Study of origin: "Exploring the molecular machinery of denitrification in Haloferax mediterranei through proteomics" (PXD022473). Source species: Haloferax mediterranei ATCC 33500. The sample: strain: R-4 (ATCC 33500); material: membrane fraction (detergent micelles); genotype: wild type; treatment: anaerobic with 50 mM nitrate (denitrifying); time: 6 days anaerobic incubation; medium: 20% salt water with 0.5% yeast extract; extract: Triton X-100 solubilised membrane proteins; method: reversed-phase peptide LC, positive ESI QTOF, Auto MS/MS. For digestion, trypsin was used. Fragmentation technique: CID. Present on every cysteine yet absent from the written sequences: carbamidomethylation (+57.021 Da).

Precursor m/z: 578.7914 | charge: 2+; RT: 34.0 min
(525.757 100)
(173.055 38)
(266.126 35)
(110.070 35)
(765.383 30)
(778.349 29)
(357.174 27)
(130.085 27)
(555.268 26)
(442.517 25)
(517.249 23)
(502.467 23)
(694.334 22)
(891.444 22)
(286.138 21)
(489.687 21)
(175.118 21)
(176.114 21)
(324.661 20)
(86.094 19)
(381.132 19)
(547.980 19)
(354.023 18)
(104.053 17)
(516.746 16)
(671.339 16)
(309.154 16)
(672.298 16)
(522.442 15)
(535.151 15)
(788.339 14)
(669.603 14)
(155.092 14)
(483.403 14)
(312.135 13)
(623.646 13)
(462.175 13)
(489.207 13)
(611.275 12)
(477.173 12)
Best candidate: HQIMPYPDR (fairly high)
Modified residues: none
Cleavages seen: 3 of 8
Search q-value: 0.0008
Observed mass: 1155.568 Da
Annotation: y_1 (175.118) | y_6 (778.349) | y_7 (891.444) | b_2 (266.126) | immonium L/I (86.094) | immonium M (104.053) | immonium H (110.070)